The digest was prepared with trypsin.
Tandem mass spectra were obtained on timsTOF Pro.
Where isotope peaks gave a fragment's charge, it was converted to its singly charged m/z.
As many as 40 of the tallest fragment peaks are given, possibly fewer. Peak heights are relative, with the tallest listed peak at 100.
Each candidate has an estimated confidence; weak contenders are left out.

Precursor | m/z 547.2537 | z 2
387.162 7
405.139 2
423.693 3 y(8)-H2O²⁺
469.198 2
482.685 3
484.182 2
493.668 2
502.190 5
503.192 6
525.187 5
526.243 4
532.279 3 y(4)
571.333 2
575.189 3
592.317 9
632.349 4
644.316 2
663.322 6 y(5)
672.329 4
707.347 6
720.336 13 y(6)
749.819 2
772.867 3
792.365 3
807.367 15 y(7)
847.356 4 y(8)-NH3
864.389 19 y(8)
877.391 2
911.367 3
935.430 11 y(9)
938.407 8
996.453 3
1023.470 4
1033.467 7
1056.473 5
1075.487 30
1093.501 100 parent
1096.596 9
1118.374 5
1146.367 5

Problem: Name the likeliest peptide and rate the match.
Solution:
1. ASAGSGMEEVR (prob. 0.90)

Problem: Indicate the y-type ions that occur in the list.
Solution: y4, y5, y6, y7, y8 and y9.